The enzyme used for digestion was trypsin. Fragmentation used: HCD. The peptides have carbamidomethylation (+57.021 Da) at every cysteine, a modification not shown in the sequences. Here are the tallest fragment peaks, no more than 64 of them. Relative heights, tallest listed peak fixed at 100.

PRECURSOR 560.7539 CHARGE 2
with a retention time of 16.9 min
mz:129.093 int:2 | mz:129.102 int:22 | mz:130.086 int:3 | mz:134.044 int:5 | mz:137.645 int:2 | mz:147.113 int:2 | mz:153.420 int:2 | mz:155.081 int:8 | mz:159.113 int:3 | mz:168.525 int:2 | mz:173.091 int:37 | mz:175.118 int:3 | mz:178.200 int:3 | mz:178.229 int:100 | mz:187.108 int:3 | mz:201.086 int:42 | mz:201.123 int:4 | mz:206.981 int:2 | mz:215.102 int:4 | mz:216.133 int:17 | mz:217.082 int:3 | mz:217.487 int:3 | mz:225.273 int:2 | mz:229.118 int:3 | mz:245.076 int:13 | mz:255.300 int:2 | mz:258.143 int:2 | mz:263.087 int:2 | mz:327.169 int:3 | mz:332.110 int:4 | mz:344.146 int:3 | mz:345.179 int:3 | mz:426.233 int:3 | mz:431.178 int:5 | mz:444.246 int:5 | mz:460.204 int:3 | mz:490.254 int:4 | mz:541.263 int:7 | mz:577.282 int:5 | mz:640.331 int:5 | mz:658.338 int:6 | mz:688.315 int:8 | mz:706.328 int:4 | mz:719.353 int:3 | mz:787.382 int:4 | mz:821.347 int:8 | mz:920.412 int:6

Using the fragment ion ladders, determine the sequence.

Neutral mass 1119.493 Da (precursor m/z 560.7539, 2+).

With water plus a proton (19.018) as the starting point, the y ladder from the C-terminus reads:
y1 134.044: +115.026 = D
y2 263.087: +129.043 = E
y4 490.254: +227.167 = a gap that may be K + V (this step gives no order)
y5 577.282: +87.028 = S
y6 706.328: +129.046 = E
y7 821.347: +115.019 = D
y8 920.412: +99.065 = V
Last y ion to whole peptide (MH+): 200.09 = a gap that may be A + E (this step gives no order)

What the steps support is (200.09 Da)VDES(227.167 Da)ED; they leave the rest open.

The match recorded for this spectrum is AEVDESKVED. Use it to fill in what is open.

The gap of 200.09 is AE, calculated 200.080.
The gap of 227.167 is KV, calculated 227.163.
Calculated mass 1119.493 Da; observed 1119.493 Da.

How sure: near certain, 99%
Assigned peaks: 201.09 = b_2+; 173.09 = a_2+; 245.08 = y_2-H2O+; 821.35 = y_7+; 688.32 = y_6-H2O+; 920.41 = y_8+; 577.28 = y_5+; 134.04 = y_1+; 444.25 = internal-ESKV; 431.18 = internal-VDES; 332.11 = internal-DES; 490.25 = y_4+; 706.33 = y_6+; 344.15 = y_3-H2O+; 345.18 = internal-ESK; 460.20 = internal-DESK; 263.09 = y_2+